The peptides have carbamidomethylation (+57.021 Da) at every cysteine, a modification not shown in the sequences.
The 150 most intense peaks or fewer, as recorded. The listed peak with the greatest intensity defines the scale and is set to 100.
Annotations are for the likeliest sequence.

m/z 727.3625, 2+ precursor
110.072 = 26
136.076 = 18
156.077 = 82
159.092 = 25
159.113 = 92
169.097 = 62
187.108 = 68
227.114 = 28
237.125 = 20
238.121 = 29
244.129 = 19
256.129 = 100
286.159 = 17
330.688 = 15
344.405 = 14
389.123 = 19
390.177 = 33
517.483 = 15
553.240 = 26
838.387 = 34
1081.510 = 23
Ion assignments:
* 110.072 = immonium H
* 136.076 = immonium Y
* 156.077 = y_1
* 159.092 = immonium W
* 159.113 = a_2
* 169.097 = b_2-H2O
* 187.108 = b_2
* 227.114 = y_2
* 244.129 = int. VSG
* 256.129 = b_3-H2O
* 390.177 = y_3
* 553.240 = y_4
* 838.387 = y_6
* 1081.510 = y_9
Shortlist:
  VSSVSGVWVYYAH | confident
Modified residues: none | Precursor error: +4.6 ppm | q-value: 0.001 | Residues the ladder does not order: V1-S2, S3-V4, S5-V7, W8-V9

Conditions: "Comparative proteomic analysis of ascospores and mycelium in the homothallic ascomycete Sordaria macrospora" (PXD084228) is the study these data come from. Sample organism: Sordaria macrospora. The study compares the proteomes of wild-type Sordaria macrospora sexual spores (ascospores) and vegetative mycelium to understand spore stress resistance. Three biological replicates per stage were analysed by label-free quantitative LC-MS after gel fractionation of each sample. Experimental condition: genotype: wild type; medium: SWG medium. For digestion, trypsin was used. Spectra were acquired by HCD fragmentation; the instrument was Q Exactive HF.